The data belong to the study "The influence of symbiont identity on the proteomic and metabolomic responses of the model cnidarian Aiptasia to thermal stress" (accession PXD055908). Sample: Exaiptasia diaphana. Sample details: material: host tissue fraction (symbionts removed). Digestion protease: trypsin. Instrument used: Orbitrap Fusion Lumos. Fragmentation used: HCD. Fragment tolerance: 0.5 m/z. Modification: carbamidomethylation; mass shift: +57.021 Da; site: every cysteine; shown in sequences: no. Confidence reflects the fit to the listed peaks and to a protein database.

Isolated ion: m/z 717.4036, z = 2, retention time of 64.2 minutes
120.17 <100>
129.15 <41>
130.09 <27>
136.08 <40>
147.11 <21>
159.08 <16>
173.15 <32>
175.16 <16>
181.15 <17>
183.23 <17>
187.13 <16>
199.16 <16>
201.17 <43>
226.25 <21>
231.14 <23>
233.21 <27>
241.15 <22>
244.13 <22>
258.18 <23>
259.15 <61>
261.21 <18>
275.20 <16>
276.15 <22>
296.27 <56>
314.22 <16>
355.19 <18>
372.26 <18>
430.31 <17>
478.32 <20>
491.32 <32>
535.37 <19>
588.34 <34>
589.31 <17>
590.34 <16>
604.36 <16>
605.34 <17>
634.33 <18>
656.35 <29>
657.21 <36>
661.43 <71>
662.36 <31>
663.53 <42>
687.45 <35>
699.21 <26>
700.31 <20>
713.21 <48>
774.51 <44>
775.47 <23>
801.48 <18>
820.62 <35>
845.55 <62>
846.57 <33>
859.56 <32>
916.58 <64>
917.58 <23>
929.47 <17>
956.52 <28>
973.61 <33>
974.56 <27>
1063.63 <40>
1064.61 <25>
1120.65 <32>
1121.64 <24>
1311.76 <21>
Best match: ISLFQAIGLSEQK (high, 99%)
Modifications: none
Molecular formula: C65H108N16O20
Calculated mass: 1432.7926 Da
Error: +0.0 ppm
Explained intensity: 42%
Bond coverage: 10 of 12
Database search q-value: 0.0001
Peak annotations: F immonium = 120.17; y6 = 661.43; y8 = 845.55; b3-H2O = 296.27; y7 = 774.51; b2 = 201.17; y1-H2O = 129.15; y8 iso1 = 846.57; y9 = 973.61; y10 = 1120.65; y4 = 491.32; a2 = 173.15; y6 iso1 = 662.36; y9-NH3 = 956.52; y10 iso1 = 1121.64; y7 iso1 = 775.47; y2-NH3 = 258.18; y1 = 147.11; b2-H2O = 183.23; y2 = 275.20; b3 = 314.22; y5 = 604.36